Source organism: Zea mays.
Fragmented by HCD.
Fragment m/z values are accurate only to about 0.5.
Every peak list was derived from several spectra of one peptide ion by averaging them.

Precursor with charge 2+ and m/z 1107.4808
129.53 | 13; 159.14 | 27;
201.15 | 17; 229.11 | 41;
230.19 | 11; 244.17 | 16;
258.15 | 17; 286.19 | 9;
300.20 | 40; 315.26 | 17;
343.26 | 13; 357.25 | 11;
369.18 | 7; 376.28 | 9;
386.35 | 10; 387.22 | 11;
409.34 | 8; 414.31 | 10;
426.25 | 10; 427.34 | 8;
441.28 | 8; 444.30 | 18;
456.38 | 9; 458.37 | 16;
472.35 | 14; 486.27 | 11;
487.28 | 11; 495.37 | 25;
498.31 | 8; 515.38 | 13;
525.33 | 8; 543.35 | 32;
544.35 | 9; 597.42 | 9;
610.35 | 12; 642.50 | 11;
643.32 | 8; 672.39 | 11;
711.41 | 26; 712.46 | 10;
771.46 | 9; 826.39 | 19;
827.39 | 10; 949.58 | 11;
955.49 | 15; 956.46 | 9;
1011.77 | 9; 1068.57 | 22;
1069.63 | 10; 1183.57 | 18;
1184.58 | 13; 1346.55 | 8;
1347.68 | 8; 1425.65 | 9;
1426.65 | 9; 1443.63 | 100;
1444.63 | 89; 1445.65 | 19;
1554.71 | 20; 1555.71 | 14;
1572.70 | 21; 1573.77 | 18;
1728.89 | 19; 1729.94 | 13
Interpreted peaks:
495.37 y4
610.35 y5
711.41 y6
826.39 y7
955.49 y8
1068.57 y9
1183.57 y10
1346.55 y11
1443.63 y12
1572.70 y13
1728.89 y15
229.11 b2
300.20 b3
486.27 b4
543.35 b5
642.50 b6
771.46 b7
1425.65 y12-H2O
1554.71 y13-H2O
525.33 b5-H2O
201.15 a2
458.37 a4
515.38 a5
159.14 immonium W
544.35 b5 isotope
712.46 y6 isotope
827.39 y7 isotope
956.46 y8 isotope
1069.63 y9 isotope
1184.58 y10 isotope
1347.68 y11 isotope
1444.63 y12 isotope
1573.77 y13 isotope
1729.94 y15 isotope
Candidate: VEAWGVEPYDLEDTDSTC(+57.02)K [very high, 99%]
Formula: C95H140N22O37S | Order taken from the database: V1-E2, S16-K19